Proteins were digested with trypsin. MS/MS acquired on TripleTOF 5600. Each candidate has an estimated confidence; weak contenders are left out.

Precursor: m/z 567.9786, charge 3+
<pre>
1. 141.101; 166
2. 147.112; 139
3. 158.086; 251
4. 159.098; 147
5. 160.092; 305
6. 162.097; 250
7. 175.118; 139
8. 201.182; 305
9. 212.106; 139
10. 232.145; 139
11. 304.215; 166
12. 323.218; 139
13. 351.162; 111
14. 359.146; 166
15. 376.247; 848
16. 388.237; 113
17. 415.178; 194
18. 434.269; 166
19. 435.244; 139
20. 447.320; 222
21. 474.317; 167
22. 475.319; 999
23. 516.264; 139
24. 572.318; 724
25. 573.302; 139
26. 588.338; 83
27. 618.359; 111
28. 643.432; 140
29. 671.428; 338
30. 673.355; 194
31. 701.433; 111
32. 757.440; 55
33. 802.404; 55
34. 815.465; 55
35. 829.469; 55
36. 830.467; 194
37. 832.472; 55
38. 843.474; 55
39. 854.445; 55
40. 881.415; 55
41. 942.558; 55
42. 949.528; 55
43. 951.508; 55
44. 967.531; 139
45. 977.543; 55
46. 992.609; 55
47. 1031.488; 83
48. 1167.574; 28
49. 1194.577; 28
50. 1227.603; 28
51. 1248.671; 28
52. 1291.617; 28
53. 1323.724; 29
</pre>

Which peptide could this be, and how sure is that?
(itraq8)-AVPVPNM(ox)TPSGVGR
P(correct): 99%

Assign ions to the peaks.
175.118 → y1
232.145 → y2
388.237 → y4
572.318 → y6
673.355 → y7
1031.488 → y10
1227.603 → y12
376.247 → b1
475.319 → b2
671.428 → b4
447.320 → a2

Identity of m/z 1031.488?
It is y10 at m/z 1031.488: the last 10 residues (PNMTPSGVGR), charge 1+.

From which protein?
Pyridoxal-dependent decarboxylase domain-containing protein 1 (PDXDC1, Q6P996), residues 407 to 420.